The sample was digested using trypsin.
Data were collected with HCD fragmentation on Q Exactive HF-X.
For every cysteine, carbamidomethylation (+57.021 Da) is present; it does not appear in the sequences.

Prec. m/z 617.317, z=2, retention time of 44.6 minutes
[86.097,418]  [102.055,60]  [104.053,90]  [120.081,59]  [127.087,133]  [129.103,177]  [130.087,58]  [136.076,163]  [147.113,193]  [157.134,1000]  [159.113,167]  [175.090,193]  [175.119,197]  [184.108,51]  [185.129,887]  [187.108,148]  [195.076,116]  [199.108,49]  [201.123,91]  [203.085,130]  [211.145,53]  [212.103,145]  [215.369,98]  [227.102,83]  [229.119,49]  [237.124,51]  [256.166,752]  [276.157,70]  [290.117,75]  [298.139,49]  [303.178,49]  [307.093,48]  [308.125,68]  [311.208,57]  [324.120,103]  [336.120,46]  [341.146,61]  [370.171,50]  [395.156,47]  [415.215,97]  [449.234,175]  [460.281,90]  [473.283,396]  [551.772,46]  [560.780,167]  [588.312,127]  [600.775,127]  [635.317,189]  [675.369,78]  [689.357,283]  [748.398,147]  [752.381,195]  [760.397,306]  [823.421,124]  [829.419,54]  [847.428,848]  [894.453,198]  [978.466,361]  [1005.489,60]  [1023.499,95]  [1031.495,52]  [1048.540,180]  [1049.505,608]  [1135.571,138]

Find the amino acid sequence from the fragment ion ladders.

Precursor m/z 617.317 at 2+ works out to 1232.619 Da neutral mass.

The y series is read from the C-terminus and starts from water plus a proton (19.018):
y1 175.119: +156.101 = R
y2 303.178: +128.059 = Q
y4 473.283: +170.105 = a mass that would fit A + V, or G + L/I
y5 588.312: +115.029 = D
y6 689.357: +101.045 = T
y7 760.397: +71.040 = A
y8 847.428: +87.031 = S
y9 978.466: +131.038 = M
y10 1049.505: +71.039 = A
Interval from the last y ion to the full peptide (MH+): 184.12 = a mass that would fit A + L/I

Here is the b series, read from the N-terminus and starting from a proton (1.007):
b2 185.129: +184.122 = a mass that would fit A + L/I
b3 256.166: +71.037 = A

These steps get as far as (184.122 Da)AMSATD(170.105 Da)QR, leaving the gaps open.

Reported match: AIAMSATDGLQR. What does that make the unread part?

The gap of 184.122 is AI, calculated 184.121.
The gap of 170.105 is GL, calculated 170.106.
The peptide's calculated mass is 1232.618 Da.

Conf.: 99%
Fragment annotation: 157.134 a2; 185.129 b2; 847.428 y8; 256.166 b3; 1049.505 y10; 86.097 imm(L/I); 473.283 y4; 978.466 y9; 760.397 y7; 689.357 y6; 175.119 y1; 175.090 int. AM-CO; 203.085 int. AM; 588.312 y5; 415.215 y8-H2O(2+); 104.053 imm(M); 290.117 int. AMS; 829.419 y8-H2O; 1031.495 y10-H2O; 303.178 y2
Likely interfering peptide: VSGGSVLWSQSK (2+), giving 147.113 y1; 187.108 b2; 449.234 y4; 635.317 y5; 748.398 y6; 1048.540 y10; 1135.571 y11